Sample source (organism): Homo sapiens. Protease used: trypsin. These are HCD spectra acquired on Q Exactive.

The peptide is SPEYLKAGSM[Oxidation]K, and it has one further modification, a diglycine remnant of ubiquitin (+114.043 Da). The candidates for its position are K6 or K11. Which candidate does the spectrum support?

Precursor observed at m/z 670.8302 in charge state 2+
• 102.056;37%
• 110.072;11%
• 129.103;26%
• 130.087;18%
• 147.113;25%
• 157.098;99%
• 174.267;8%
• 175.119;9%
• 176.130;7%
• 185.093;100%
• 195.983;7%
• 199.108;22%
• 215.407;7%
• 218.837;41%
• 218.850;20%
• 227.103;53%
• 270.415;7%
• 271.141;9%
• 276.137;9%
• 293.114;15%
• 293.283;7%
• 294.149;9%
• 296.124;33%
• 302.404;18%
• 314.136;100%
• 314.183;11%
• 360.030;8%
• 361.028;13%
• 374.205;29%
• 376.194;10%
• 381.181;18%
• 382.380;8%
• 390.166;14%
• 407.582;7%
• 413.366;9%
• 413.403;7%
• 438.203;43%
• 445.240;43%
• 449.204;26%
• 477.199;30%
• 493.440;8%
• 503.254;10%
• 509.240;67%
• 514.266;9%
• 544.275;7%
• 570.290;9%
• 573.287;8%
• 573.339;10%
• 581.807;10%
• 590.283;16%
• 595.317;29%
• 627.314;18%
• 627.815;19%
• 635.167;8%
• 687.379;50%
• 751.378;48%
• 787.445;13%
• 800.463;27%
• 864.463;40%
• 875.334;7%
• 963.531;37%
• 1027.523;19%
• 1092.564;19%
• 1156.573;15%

Fits K6, not K11: y1 at 147.113, y4 at 438.203 and y5 at 509.240. SPEYLK[GG]AGSM[Oxidation]K, with K6 as the site.

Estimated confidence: near certain
Annotation: E immonium = 102.06; y1-H2O = 129.10; y1-NH3 = 130.09; y1 = 147.11; a2 = 157.10; b2 = 185.09; int. PE-CO = 199.11; int. PE = 227.10; y2-H2O = 276.14; int. EY = 293.11; y2 = 294.15; b3-H2O = 296.12; b3 = 314.14; int. K[GG]A = 314.18; y4-CH4SO = 374.21; y6++ = 376.19; y3 = 381.18; int. PEY = 390.17; y4 = 438.20; y5-CH4SO = 445.24; a4 = 449.20; b4 = 477.20; int. PEYL = 503.25; y5 = 509.24; y8++ = 514.27; b5 = 590.28; y10-CH4SO++ = 595.32; y10++ = 627.31; y10++ 13C = 627.82; y6-CH4SO = 687.38; y6 = 751.38; y7-CH4SO = 800.46; y7 = 864.46; y8-CH4SO = 963.53; y8 = 1027.52; y9-CH4SO = 1092.56; y9 = 1156.57